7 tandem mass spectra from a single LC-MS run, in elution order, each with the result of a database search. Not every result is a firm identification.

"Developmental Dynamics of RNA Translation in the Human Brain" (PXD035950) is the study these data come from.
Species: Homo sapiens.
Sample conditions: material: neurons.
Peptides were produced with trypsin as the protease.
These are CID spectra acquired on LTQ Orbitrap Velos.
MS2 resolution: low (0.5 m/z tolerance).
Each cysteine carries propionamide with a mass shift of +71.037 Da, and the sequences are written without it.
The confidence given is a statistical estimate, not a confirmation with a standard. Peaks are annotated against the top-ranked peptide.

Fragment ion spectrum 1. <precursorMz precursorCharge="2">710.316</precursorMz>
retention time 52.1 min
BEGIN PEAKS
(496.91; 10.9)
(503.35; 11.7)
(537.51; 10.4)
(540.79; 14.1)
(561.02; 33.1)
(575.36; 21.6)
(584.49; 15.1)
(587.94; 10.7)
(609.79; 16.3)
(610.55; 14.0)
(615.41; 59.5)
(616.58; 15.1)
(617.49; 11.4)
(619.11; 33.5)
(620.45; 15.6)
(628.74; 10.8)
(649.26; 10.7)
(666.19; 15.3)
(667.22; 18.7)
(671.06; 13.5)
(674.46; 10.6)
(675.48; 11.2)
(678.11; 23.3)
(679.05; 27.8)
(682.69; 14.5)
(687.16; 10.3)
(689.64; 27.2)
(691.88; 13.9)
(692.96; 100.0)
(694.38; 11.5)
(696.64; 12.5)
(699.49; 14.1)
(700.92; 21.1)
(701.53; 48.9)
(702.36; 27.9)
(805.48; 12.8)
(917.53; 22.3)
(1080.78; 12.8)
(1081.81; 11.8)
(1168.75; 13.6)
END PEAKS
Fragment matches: 503.35 [y4] | 615.41 [b5] | 616.58 [b5 isotope] | 701.53 [precursor-H2O++] | 805.48 [y7] | 917.53 [b8]
Likeliest peptide: M[Oxidation]RDPVSSQYSSF, low

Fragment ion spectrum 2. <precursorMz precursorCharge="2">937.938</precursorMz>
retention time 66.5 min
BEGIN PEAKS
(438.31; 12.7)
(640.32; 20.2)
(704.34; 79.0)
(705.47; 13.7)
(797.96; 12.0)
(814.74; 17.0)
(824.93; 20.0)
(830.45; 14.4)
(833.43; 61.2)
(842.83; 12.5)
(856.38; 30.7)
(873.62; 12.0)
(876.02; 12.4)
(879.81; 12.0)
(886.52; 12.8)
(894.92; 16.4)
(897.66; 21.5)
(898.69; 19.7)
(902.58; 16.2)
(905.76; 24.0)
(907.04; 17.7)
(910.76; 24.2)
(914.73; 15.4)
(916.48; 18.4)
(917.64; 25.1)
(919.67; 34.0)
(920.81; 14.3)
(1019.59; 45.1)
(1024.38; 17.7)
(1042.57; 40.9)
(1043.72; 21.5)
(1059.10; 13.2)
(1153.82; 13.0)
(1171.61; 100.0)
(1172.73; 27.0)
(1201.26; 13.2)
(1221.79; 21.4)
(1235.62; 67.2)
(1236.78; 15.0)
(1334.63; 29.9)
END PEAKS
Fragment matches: 640.32 [b6] | 704.34 [y6] | 705.47 [y6 isotope] | 833.43 [y7] | 856.38 [b8] | 1019.59 [y9] | 1042.57 [b10] | 1043.72 [b10 isotope] | 1171.61 [b11] | 1172.73 [b11 isotope] | 1235.62 [y11] | 1236.78 [y11 isotope] | 1334.63 [y12]
Likeliest peptide: AQVEIVTDGEEPAEM[Oxidation]IQ, fairly high
Share of listed intensity explained: 54%
Cleavages seen: 5 of 16
Source protein: Macrophage-capping protein (CAPG, P40121)
Peptide ends: one end was not made by the enzyme

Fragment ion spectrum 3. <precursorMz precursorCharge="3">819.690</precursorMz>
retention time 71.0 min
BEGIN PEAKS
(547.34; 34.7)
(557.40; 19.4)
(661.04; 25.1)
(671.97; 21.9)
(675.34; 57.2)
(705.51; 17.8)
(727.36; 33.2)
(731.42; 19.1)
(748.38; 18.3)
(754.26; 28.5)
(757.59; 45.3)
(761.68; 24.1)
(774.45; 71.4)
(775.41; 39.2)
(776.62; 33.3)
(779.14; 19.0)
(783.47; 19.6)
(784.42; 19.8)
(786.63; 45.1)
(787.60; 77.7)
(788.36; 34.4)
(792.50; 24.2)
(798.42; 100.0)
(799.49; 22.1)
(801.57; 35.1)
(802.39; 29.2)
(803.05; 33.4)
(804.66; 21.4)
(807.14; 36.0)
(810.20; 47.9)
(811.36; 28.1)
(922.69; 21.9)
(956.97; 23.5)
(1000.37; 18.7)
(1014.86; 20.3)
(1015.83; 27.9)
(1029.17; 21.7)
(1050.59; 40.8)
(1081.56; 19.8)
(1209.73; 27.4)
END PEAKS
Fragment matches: none
Likeliest peptide: unassigned

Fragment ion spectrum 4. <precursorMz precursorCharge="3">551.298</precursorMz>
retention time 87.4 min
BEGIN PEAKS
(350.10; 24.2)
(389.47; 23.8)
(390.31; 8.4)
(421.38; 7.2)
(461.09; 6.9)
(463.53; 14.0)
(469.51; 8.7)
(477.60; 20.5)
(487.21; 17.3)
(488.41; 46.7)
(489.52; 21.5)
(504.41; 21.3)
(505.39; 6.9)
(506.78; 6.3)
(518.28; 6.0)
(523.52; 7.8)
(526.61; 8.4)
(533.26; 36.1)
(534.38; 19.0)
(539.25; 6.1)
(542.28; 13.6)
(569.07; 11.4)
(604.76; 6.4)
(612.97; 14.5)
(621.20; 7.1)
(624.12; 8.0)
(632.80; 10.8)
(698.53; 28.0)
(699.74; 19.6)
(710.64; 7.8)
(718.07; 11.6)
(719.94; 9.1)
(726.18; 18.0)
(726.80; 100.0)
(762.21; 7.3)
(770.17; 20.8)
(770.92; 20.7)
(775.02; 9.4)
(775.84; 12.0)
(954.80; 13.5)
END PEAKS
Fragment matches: 350.10 [y6++] | 389.47 [y3] | 390.31 [y3 isotope] | 488.41 [y4] | 526.61 [b10++] | 612.97 [y10++] | 632.80 [b12++] | 698.53 [y6] | 726.80 [y13++] | 770.17 [y14++]
Likeliest peptide: LSGGIDFNQPLVITR with a sodium ion in place of a proton (+21.982 Da); the site is not settled, low

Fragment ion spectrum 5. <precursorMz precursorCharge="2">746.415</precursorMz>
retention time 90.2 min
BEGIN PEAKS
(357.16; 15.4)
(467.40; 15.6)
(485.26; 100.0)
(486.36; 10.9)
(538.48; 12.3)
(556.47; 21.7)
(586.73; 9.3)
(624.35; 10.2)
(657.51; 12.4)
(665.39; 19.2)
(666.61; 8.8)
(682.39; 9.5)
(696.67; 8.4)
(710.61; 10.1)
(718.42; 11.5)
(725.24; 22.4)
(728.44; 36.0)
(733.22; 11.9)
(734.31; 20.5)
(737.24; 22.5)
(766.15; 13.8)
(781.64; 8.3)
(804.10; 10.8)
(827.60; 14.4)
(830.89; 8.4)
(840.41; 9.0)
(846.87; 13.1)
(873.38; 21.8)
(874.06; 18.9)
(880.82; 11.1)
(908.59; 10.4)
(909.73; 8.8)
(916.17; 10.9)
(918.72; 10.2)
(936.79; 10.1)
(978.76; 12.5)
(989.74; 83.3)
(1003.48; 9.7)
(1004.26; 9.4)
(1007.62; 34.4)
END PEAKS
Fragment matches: 467.40 [y5-H2O] | 485.26 [y5] | 486.36 [y5 isotope] | 538.48 [y6-H2O] | 556.47 [y6] | 657.51 [y7] | 665.39 [b6] | 827.60 [y9] | 918.72 [b9-H2O] | 936.79 [b9] | 989.74 [b10-H2O] | 1007.62 [b10]
Likeliest peptide: AVYAFLGLTAPPGSK, medium

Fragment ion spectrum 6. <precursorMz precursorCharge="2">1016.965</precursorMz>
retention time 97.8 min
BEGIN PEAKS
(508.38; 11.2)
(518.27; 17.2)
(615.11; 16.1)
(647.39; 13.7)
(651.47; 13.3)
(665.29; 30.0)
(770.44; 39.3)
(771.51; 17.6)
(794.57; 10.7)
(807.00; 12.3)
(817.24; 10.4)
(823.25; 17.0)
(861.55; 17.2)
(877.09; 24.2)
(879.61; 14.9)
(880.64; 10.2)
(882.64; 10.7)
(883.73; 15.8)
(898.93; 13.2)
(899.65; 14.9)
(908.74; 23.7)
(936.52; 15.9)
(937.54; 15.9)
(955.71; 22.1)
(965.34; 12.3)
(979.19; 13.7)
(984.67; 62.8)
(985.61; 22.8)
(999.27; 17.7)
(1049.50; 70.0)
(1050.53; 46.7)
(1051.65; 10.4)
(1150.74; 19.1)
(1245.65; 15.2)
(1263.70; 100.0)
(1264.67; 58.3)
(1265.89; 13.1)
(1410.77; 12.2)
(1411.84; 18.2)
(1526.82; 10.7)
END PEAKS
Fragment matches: 508.38 [y5] | 518.27 [b4-H2O] | 651.47 [b5] | 770.44 [y7] | 771.51 [y7 isotope] | 807.00 [b14++] | 823.25 [b7] | 883.73 [y8] | 936.52 [b8] | 984.67 [y9] | 985.61 [y9 isotope] | 1049.50 [b9] | 1050.53 [b9 isotope] | 1150.74 [b10] | 1245.65 [b11-H2O] | 1263.70 [b11] | 1264.67 [b11 isotope] | 1410.77 [b12]
Likeliest peptide: YKDEDGDLITIFDSSDLS, high
Share of listed intensity explained: 62%
Cleavages seen: 9 of 17
Source protein: Protein TFG (TFG, Q92734)
Peptide ends: one end was not made by the enzyme

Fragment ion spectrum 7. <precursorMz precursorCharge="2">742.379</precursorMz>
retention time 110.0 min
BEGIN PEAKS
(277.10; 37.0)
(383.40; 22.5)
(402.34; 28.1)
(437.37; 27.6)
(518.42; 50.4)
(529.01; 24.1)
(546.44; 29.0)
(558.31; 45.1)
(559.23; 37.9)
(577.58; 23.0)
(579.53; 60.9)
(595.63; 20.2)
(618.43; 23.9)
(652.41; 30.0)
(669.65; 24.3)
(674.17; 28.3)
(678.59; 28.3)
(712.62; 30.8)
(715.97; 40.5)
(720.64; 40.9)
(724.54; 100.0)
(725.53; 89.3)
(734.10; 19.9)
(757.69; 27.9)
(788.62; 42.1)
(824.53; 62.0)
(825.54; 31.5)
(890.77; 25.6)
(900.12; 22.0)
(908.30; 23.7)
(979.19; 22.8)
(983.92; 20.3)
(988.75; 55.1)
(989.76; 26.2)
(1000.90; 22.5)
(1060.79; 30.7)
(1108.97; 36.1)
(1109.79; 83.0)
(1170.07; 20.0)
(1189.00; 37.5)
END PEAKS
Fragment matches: 277.10 [b2] | 577.58 [y5-H2O] | 595.63 [y5] | 678.59 [y6-H2O] | 788.62 [b7] | 988.75 [b9] | 989.76 [b9 isotope] | 1108.97 [y10]
Likeliest peptide: YLVPSDITVAQFM, very low